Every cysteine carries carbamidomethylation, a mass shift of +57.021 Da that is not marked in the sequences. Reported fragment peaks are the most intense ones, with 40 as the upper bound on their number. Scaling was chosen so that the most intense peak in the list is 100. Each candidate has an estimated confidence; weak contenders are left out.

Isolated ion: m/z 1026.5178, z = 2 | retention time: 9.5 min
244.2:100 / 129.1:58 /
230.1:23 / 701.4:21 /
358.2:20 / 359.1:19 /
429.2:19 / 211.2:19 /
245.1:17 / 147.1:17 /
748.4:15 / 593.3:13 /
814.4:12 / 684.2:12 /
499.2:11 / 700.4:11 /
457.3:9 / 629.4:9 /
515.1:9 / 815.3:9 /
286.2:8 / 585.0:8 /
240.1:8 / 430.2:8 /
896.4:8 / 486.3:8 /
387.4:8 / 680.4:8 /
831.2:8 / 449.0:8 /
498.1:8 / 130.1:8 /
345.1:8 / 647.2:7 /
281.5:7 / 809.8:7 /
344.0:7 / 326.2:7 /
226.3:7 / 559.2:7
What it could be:
* TKEYASEGEPLFAGGSAIPK (firm)
Mods: none
Calculated mass: 2051.0211 Da
Precursor error: -0.0 ppm
Intensity explained: 44%
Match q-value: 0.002
Neutral mass: 2051.021 Da
Interpreted peaks:
m/z 129.1: y1-H2O
m/z 147.1: y1
m/z 226.3: y2-H2O
m/z 230.1: b2
m/z 244.2: y2
m/z 585.0: y12-H2O^2+
m/z 593.3: b5
m/z 629.4: y7
m/z 680.4: b6
m/z 700.4: y8

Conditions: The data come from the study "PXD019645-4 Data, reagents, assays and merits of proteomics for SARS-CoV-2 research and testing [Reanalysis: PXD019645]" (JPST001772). Proteolytic enzyme: trypsin. Instrument for these spectra: Orbitrap Fusion Lumos. Low-resolution MS/MS; allow 0.5 m/z on fragment masses.